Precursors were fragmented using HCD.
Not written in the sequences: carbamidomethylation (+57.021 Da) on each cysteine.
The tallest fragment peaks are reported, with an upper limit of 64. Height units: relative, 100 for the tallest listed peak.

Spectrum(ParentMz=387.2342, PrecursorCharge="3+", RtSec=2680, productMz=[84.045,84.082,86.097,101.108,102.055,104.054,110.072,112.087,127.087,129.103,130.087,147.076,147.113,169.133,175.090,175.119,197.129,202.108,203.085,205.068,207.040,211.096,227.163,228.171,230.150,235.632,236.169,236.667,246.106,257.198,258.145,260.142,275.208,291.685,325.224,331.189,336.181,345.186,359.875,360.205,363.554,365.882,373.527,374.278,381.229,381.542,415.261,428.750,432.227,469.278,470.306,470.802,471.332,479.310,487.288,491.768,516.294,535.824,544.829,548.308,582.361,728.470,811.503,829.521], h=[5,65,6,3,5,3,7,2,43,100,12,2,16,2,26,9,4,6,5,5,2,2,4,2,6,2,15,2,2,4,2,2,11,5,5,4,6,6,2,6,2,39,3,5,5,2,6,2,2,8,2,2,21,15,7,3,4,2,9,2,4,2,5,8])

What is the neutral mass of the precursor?
With 1.00728 as the proton mass, (m/z − 1.00728) × 3 = 1158.681 Da.

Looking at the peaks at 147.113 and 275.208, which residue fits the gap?
The distance between the peaks is 128.095, which fits the residue mass of lysine (K), 128.095.

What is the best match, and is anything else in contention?
* AMKTKEPVKK (prob. 99%)

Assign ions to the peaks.
imm(E-H2O) at 84.045, imm(K-NH3) at 84.082, imm(K) at 101.108, imm(E) at 102.055, imm(M) at 104.054, y1-H2O+ at 129.103, y1-NH3+ at 130.087, y1+ at 147.113, a2+ at 175.090, b2+ at 203.085, y4++ at 236.169, y2-H2O+ at 257.198, y2+ at 275.208, y5-H2O++ at 291.685, int PVK at 325.224, b6-H2O++ at 336.181, b6++ at 345.186, y9+++ at 363.554, y3+ at 374.278, prec-H2O+++ at 381.229, y7++ at 415.261, b4+ at 432.227, y8-H2O++ at 470.306, y8-NH3++ at 470.802, y4+ at 471.332, y8++ at 479.310, int KTKE at 487.288, y9-H2O++ at 535.824, y9++ at 544.829, y5-H2O+ at 582.361, y6+ at 728.470, y7-H2O+ at 811.503, y7+ at 829.521